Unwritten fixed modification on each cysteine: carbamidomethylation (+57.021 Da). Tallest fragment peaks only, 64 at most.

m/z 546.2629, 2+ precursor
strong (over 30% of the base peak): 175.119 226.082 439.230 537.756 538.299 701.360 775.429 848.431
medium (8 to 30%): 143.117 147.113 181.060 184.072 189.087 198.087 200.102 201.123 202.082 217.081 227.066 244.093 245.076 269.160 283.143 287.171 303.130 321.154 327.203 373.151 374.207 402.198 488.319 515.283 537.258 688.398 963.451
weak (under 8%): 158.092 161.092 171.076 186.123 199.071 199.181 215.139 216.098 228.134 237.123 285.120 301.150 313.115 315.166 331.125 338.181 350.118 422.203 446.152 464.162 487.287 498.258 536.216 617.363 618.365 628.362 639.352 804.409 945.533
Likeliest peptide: QDFYVTYR
Chance of being right: 99%
Mods: none
Molecular formula: C51H70N12O15
Monoisotopic mass: 1090.5084 Da
Precursor mass error: +2.6 ppm
Bond coverage: 7 of 7
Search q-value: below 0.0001
Precursor neutral mass: 1090.511 Da
Order not fixed by the main ion series: none
Peak assignments:
mz,ion
175.12,y1
338.18,y2
439.23,y3
538.30,y4
701.36,y5
848.43,y6
963.45,y7
244.09,b2
158.09,y1-NH3
321.15,y2-NH3
422.20,y3-NH3
226.08,b2-H2O
227.07,b2-NH3
373.15,b3-H2O
536.22,b4-H2O
216.10,a2
537.26,precursor-H2O++
201.12,VT internal
537.76,precursor-H2O++ M+1

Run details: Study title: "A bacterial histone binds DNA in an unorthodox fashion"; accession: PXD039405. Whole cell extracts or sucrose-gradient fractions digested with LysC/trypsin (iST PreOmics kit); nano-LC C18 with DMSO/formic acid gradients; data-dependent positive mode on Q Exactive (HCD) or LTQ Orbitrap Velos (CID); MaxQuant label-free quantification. Recorded for this sample: organism: Bdellovibrio bacteriovorus; material: cells; extract: whole cell extract; method: Q Exactive, HCD, 120 min gradient. The peptides come from proteins digested with trypsin. Ions fragmented via HCD.